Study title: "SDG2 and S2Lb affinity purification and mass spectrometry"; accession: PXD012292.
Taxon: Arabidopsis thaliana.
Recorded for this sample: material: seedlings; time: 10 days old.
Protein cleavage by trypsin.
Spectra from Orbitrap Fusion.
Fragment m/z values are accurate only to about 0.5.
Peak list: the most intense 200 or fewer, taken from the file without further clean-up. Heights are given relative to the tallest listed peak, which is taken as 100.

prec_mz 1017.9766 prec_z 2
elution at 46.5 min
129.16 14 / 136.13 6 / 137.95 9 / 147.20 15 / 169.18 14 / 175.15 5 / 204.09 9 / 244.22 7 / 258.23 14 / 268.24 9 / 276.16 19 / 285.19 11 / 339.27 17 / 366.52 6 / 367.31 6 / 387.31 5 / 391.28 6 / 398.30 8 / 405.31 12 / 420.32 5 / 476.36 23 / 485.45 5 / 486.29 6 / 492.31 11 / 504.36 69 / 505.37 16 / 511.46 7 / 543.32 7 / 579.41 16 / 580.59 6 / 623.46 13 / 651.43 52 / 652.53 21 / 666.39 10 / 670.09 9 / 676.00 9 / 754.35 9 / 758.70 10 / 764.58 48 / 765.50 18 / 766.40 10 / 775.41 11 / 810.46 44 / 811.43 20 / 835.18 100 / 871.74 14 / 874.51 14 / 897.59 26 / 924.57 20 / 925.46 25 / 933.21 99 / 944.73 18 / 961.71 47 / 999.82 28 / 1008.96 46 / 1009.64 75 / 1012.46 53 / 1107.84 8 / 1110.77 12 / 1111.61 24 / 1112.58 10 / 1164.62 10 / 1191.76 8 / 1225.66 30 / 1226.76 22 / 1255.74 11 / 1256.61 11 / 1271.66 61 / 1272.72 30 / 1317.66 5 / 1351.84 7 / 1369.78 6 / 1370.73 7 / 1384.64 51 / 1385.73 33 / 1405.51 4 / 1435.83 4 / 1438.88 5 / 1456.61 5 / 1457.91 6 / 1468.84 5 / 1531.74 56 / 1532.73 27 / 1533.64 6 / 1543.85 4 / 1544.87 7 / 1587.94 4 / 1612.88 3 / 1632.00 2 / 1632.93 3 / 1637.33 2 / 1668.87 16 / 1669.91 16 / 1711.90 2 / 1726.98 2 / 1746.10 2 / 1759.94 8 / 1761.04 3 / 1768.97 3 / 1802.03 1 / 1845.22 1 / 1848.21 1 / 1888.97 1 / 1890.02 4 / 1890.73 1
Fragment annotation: 835.18 y_15^2+; 933.21 y_17^2+; 504.36 b_5; 1271.66 y_12; 1531.74 y_14; 1012.46 y_10; 651.43 b_6; 1384.64 y_13; 764.58 b_7; 961.71 y_18^2+; 1008.96 parent-H2O^2+; 810.46 y_8; 1385.73 y_13 isotope; 1225.66 b_11; 1272.72 y_12 isotope; 1532.73 y_14 isotope; 925.46 y_9; 1111.61 y_11; 476.36 a_5; 1226.76 b_11 isotope; 652.53 b_6 isotope; 924.57 b_8; 811.43 y_8 isotope; 276.16 y_2; 765.50 b_7 isotope; 339.27 a_4; 579.41 y_5; 1669.91 y_15 isotope; 505.37 b_5 isotope; 1668.87 y_15; 147.20 y_1; 258.23 y_2-H2O; 129.16 y_1-H2O; 623.46 a_6; 1110.77 b_10; 405.31 y_3; 492.31 y_4; 1112.58 y_11 isotope; 666.39 y_6; 268.24 b_3; 1759.94 b_17; 1370.73 b_13 isotope; 1351.84 b_13-H2O; 1369.78 b_13; 580.59 y_5 isotope; 486.29 b_5-H2O; 367.31 b_4; 1438.88 b_14-H2O; 387.31 y_3-H2O; 1543.85 b_15; 1761.04 b_17 isotope; 1612.88 b_16-H2O; 1888.97 b_18
Suggested sequence: LGPVHFIC(cam)VSDGSSSSEEK
Probability correct: 99%
Calculated monoisotopic mass: 2033.9364 Da
Precursor mass error: +1.1 ppm
Cleavages seen: 17 of 18